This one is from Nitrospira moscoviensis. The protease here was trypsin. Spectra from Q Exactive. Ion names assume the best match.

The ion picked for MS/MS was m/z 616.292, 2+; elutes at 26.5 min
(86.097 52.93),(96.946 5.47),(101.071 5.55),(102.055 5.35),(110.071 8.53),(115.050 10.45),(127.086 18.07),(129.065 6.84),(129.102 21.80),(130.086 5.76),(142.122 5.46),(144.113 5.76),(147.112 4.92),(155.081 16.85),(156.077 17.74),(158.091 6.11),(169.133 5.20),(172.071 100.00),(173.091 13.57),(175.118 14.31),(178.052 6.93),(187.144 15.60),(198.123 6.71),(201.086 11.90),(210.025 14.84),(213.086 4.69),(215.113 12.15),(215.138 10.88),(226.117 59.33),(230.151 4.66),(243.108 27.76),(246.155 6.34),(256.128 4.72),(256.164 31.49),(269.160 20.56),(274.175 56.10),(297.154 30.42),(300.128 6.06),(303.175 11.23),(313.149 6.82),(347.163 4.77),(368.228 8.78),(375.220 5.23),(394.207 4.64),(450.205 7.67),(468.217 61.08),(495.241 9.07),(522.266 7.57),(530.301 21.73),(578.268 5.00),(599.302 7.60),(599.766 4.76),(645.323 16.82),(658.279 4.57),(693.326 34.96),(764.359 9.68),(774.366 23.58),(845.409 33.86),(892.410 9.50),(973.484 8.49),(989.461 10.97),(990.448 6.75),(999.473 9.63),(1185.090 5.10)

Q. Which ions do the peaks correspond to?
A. 172.071 is b2, 468.217 is b6, 226.117 is internal GAP, 693.326 is y7, 297.154 is internal APQ, 243.108 is b3, 156.077 is y1, 215.113 is a3, 989.461 is b12, 115.050 is b1, 764.359 is b9, 892.410 is y10, 495.241 is y11++, 110.071 is H immonium, 450.205 is b6-H2O, 522.266 is internal PGAAPQ, 313.149 is internal PAGS, 300.128 is y3, 101.071 is Q immonium, 578.268 is y6-H2O, 347.163 is y7++, 394.207 is internal APQP

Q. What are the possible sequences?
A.
#1 [Carbamyl]-AGAPGAAPQPAGSH (85%)

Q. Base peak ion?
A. The peak at m/z 172.071 is b2: the first 2 residues (AG), charge 1+.